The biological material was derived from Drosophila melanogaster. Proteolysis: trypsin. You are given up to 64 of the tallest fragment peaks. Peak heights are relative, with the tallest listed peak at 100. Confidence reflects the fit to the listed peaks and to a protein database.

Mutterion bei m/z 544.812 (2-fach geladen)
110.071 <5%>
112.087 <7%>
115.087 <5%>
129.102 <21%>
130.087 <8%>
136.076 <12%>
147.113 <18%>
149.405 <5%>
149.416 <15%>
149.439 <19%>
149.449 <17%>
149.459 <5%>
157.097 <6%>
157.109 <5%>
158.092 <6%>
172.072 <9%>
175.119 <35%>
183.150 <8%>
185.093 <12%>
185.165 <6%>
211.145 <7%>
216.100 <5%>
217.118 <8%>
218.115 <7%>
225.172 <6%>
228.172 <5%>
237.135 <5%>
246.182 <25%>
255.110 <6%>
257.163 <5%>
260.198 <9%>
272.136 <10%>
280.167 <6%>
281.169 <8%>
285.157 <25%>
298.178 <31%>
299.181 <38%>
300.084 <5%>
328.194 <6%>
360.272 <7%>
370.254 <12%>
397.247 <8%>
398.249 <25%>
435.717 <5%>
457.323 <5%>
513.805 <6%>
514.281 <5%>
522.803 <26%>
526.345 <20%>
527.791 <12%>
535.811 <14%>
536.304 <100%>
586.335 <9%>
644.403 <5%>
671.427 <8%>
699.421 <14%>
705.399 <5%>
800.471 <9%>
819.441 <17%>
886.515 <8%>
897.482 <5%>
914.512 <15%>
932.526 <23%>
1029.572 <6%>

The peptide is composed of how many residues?
Length: 9 residues.

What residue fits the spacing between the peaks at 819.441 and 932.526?
The distance between the peaks is 113.085, which fits the residue mass of leucine or isoleucine (L/I), 113.084.

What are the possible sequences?
RLNTTITNR (prob. 99%)

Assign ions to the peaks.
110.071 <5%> [none]
112.087 <7%> [immonium R-NH3]
115.087 <5%> [none]
129.102 <21%> [none]
130.087 <8%> [none]
136.076 <12%> [none]
147.113 <18%> [none]
149.405 <5%> [none]
149.416 <15%> [none]
149.439 <19%> [none]
149.449 <17%> [none]
149.459 <5%> [none]
157.097 <6%> [none]
157.109 <5%> [y1-H2O]
158.092 <6%> [y1-NH3]
172.072 <9%> [none]
175.119 <35%> [y1]
183.150 <8%> [none]
185.093 <12%> [none]
185.165 <6%> [none]
211.145 <7%> [none]
216.100 <5%> [none]
217.118 <8%> [none]
218.115 <7%> [none]
225.172 <6%> [none]
228.172 <5%> [none]
237.135 <5%> [none]
246.182 <25%> [none]
255.110 <6%> [none]
257.163 <5%> [none]
260.198 <9%> [none]
272.136 <10%> [y2-NH3]
280.167 <6%> [none]
281.169 <8%> [none]
285.157 <25%> [b5-NH3++]
298.178 <31%> [none]
299.181 <38%> [none]
300.084 <5%> [none]
328.194 <6%> [none]
360.272 <7%> [none]
370.254 <12%> [none]
397.247 <8%> [none]
398.249 <25%> [none]
435.717 <5%> [none]
457.323 <5%> [none]
513.805 <6%> [none]
514.281 <5%> [none]
522.803 <26%> [none]
526.345 <20%> [none]
527.791 <12%> [none]
535.811 <14%> [p-H2O++]
536.304 <100%> [p-NH3++]
586.335 <9%> [b5]
644.403 <5%> [none]
671.427 <8%> [a6]
699.421 <14%> [b6]
705.399 <5%> [y6]
800.471 <9%> [b7]
819.441 <17%> [y7]
886.515 <8%> [a8]
897.482 <5%> [b8-NH3]
914.512 <15%> [b8]
932.526 <23%> [y8]
1029.572 <6%> [none]

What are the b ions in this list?
b5, b6, b7 and b8.